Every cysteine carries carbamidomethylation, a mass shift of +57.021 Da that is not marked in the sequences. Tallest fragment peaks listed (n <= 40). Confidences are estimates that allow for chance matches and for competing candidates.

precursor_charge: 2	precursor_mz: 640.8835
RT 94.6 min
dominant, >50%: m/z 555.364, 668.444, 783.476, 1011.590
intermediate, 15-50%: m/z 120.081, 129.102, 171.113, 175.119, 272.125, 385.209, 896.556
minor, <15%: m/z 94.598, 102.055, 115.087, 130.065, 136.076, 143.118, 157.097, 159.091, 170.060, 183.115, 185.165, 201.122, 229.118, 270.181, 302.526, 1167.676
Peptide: LGVDLDLPVLAR
Match confidence: confident
Modified residues: none; Precursor mass error: +1.9 ppm; Measured neutral mass: 1279.752 Da
Identified fragments:
y1: 175.119
y5: 555.364
y6: 668.444
y7: 783.476
y8: 896.556
y9: 1011.590
y11: 1167.676
b2: 171.113
b3: 270.181
b4: 385.209
a2: 143.118
internal GV-CO: 129.102
internal GV: 157.097
internal DL-CO: 201.122
internal DL: 229.118
internal GVD: 272.125

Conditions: Biological source: Microbacterium sp. Enzyme used for proteolysis: trypsin. The peptides were measured on Q Exactive HF.